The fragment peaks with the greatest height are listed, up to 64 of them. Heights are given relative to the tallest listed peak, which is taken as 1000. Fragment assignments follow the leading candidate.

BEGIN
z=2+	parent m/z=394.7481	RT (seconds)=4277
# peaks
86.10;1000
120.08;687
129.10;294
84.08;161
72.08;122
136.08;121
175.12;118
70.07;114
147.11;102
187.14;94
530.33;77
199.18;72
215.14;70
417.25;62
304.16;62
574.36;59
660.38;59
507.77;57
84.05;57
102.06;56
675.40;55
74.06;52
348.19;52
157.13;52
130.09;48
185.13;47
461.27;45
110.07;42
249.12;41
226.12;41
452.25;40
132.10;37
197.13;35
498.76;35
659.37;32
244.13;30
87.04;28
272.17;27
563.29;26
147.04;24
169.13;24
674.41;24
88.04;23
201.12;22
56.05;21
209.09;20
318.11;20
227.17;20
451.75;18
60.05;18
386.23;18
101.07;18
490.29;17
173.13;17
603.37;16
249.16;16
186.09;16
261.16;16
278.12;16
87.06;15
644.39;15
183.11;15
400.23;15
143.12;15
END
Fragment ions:
| m/z | ion |
|---|---|
| 147.11 | y(1) |
| 261.16 | y(2) |
| 348.19 | y(3) |
| 461.27 | y(4) |
| 574.36 | y(5) |
| 675.40 | y(6) |
| 215.14 | b(2) |
| 129.10 | y(1)-H2O |
| 130.09 | y(1)-NH3 |
| 244.13 | y(2)-NH3 |
| 197.13 | b(2)-H2O |
| 187.14 | a(2) |
| 60.05 | imm S |
| 74.06 | imm T |
| 84.08 | imm K-NH3 |
| 86.10 | imm L/I |
| 87.06 | imm N |
Interpretation: LTLLSNK
P(correct): 0.80
Other candidates: ITLLSNK, 0.15
The I/L forms fit the peaks equally well.

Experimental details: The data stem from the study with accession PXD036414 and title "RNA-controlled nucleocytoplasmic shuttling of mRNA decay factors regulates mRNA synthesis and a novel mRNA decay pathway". Source species: Saccharomyces cerevisiae. The digest was prepared with trypsin. Setup: Q Exactive, HCD.